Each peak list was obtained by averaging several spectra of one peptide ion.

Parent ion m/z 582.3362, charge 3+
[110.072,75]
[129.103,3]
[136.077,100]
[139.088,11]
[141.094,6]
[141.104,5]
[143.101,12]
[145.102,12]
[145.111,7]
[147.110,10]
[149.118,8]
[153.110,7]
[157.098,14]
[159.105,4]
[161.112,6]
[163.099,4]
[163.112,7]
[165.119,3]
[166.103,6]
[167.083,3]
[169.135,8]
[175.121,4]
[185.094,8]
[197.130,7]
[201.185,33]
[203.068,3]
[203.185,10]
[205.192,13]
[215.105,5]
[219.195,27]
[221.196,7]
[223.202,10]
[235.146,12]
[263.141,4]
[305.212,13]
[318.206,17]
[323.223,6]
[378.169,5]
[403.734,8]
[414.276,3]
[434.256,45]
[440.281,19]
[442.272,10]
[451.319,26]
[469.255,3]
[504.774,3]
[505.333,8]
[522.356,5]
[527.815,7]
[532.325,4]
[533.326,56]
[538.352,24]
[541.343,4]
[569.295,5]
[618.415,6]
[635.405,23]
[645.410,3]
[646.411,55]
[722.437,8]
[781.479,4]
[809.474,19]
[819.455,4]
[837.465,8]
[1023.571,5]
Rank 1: (itraq8)-EVIYVDSPSK(itraq8)
Confidence: 0.99
Other candidates: none
PTMs: an iTRAQ 8-plex tag on the N-terminus and an iTRAQ 8-plex tag on K10
Molecular formula: C65[13C]14H129N17[15N]2O24
Calculated mass: 1743.9868 Da
Share of listed intensity explained: 55%
Taxon: Escherichia coli
Annotation: {"y1": 451.319, "y2": 538.352, "y3": 635.405, "y3 2+": 318.206, "y4": 722.437, "y5": 837.465, "b1": 434.256, "b2": 533.326, "b3": 646.411, "b4": 809.474, "b6": 1023.571, "y5-H2O": 819.455, "a2": 505.333, "a3": 618.415, "a4": 781.479, "int SP-CO": 157.098, "int SP-H2O": 167.083, "int SP": 185.094, "int DS": 203.068, "int VD": 215.105, "int YV-CO": 235.146, "int YV": 263.141, "int YVD": 378.169, "imm Y": 136.077, "intact tag": 305.212}

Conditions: The sample comes from Escherichia coli. Dissociation method: HCD.